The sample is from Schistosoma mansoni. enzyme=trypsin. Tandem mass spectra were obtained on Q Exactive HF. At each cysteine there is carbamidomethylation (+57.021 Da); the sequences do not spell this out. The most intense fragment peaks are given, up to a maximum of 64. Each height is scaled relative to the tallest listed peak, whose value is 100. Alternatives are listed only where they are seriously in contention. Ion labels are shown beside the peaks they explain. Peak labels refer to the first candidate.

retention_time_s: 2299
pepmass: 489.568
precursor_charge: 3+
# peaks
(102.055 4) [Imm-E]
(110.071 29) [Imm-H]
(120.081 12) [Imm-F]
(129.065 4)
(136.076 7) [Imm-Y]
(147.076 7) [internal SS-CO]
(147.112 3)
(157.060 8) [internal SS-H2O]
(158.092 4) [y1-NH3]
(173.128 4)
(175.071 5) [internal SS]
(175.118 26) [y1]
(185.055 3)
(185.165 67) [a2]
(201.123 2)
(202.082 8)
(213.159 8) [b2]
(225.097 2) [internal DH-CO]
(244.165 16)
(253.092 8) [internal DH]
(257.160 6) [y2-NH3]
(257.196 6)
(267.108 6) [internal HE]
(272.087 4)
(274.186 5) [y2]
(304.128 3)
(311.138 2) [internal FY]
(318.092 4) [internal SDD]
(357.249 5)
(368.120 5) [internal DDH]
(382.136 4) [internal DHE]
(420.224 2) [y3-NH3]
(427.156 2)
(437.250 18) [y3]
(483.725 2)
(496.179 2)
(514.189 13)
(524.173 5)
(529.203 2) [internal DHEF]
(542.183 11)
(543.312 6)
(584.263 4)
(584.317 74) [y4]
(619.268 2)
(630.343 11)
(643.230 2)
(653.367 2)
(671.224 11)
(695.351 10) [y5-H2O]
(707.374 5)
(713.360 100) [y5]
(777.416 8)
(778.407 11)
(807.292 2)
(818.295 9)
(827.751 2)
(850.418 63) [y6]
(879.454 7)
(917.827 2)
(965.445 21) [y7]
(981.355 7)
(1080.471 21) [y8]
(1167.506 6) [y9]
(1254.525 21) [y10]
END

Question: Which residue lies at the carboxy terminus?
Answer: R, arginine.

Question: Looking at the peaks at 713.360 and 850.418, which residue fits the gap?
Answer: The observed gap, 137.058, agrees with the residue mass of histidine (H), 137.059.

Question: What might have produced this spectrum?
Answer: LVSSDDHEFYVR
Conf.: 99%
Next best: -

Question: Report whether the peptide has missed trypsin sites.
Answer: No.